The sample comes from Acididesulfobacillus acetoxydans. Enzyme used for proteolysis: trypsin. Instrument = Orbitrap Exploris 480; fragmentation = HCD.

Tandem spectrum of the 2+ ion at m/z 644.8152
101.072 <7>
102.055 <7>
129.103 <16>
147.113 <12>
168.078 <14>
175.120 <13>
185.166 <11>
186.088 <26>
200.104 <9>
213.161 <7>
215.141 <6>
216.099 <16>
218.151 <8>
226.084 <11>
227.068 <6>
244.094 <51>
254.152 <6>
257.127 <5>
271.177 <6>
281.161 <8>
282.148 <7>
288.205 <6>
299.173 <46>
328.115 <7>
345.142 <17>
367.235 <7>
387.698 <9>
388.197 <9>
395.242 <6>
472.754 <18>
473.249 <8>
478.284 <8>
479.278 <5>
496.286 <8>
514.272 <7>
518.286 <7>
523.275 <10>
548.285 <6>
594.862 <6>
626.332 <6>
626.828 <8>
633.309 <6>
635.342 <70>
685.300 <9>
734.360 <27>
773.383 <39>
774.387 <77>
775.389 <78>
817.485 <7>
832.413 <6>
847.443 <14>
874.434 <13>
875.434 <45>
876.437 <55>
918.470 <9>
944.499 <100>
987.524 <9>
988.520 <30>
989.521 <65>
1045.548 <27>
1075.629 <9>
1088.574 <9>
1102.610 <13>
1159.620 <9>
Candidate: NETPITDEELK
Certainty: good, 90%
Modified residues: none | Chemical formula: C54H89N13O23 | Precursor error: -2.8 ppm | Bonds covered: 7 of 10 | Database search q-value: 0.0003 | Protein match: FmdE, Molybdenum formylmethanofuran dehydrogenase operon protein (DEACI_1467, A0A8S0XBR2) | Observed mass: 1287.616 Da
Explained peaks:
| m/z | ion |
|---|---|
| 102.055 | E immonium |
| 129.103 | y1-H2O |
| 147.113 | y1 |
| 216.099 | a2 |
| 226.084 | b2-H2O |
| 227.068 | b2-NH3 |
| 244.094 | b2 |
| 328.115 | b3-NH3 |
| 345.142 | b3 |
| 472.754 | y8²⁺ |
| 514.272 | y9-H2O²⁺ |
| 518.286 | y4 |
| 523.275 | y9²⁺ |
| 633.309 | y5 |
| 734.360 | y6 |
| 847.443 | y7 |
| 944.499 | y8 |
| 1045.548 | y9 |